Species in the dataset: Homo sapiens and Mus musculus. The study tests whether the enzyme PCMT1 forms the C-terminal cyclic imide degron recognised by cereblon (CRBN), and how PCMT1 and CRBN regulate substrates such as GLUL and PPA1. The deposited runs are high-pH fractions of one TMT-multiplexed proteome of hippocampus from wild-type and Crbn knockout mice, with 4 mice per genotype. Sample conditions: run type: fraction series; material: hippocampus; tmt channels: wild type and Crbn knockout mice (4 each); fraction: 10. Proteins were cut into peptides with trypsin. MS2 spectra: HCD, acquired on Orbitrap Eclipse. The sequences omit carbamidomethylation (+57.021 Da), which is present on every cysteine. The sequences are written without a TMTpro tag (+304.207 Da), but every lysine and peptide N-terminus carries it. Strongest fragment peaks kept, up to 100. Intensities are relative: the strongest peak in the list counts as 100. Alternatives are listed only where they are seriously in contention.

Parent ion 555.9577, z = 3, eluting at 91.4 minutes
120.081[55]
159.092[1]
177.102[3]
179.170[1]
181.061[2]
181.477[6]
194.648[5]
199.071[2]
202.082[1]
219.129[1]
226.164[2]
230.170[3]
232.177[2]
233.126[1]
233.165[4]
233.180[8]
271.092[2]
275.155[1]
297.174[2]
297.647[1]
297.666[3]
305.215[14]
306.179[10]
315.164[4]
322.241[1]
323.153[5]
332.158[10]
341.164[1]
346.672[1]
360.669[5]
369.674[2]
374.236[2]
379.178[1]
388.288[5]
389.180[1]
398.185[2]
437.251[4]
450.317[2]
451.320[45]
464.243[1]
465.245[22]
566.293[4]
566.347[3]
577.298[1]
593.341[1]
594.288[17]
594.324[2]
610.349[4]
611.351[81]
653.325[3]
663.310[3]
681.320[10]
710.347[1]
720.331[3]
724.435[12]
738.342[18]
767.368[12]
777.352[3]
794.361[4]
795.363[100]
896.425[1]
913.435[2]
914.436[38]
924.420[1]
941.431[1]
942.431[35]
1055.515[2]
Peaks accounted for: 451.320 is y1, 226.164 is y1^2+, 611.351 is y2, 306.179 is y2^2+, 724.435 is y3, 465.245 is b1, 594.288 is b2, 681.320 is b3, 738.342 is b4, 795.363 is b5, 942.431 is b6, 1055.515 is b7, 593.341 is y2-18, 594.324 is y2-17, 297.666 is y2-17^2+, 663.310 is b3-18, 720.331 is b4-18, 777.352 is b5-18, 924.420 is b6-18, 437.251 is a1, 566.293 is a2, 653.325 is a3, 710.347 is a4, 767.368 is a5, 914.436 is a6, 202.082 is internal SGG, 120.081 is immonium F, 305.215 is tag ion
Rank 1: CESGGFICK
Confidence in the match: near certain, 99%
PTMs: only the fixed ones | Molecular formula: C59[13C]14H118N14[15N]4O21S2 | Mass error: +0.1 ppm | Explained intensity: 83% | Backbone bonds with an ion: 8 of 8 | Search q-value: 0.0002 | Residues whose order the peaks leave open: none